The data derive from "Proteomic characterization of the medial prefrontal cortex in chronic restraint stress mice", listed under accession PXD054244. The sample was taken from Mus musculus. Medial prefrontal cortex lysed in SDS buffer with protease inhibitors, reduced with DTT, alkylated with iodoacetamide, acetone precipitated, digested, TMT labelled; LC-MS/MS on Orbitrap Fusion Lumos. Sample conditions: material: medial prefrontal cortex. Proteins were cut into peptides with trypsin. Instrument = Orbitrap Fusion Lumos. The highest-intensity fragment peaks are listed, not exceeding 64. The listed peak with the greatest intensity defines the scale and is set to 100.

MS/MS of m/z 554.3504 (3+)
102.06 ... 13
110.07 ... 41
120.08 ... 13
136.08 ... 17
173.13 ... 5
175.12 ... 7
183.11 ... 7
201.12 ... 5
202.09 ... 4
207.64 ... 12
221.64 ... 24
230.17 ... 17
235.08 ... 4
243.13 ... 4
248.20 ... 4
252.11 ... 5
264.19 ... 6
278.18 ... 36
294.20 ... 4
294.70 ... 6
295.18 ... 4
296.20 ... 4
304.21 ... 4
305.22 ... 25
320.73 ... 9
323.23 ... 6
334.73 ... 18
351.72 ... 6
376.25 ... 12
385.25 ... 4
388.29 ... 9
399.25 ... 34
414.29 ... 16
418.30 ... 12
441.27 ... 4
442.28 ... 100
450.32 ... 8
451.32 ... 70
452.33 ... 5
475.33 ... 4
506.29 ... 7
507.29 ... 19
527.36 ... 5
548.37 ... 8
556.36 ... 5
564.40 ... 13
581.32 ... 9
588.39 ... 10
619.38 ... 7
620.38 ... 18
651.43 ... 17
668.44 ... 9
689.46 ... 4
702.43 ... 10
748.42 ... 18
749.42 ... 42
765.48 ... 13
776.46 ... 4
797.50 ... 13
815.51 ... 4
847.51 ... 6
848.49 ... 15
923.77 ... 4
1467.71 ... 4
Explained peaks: y1 451.32, y2 564.40, y3 651.43, y4 765.48, b1 442.28, b1^2 221.64, b2^2 278.18, b3 668.44, b3^2 334.73, b4^2 399.25, a2 527.36, SL-CO internal 173.13, SL-H2O internal 183.11, SL internal 201.12, LE internal 243.13, imm E 102.06, imm H 110.07, tag ion 305.22
Interpretation: (tmtpro)-HLLEVNSLK(tmtpro)
Match confidence: 99%
Modified residues: a TMTpro tag on the N-terminus and a TMTpro tag on K9
Formula: C63[13C]14H131N15[15N]4O20
Error: +7.5 ppm
Intensity explained: 52%
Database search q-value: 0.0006
Protein's organism: Mus musculus
Neutral mass: 1660.029 Da
Order not fixed by the main ion series: none
Apparently also in the isolation window: (tmtpro)-AMIEVINHK(tmtpro), 3+, precursor 555.00. Ions: b2 507.29, y2 588.39, b3 620.38, b4 749.42, y4 815.51, b5 848.49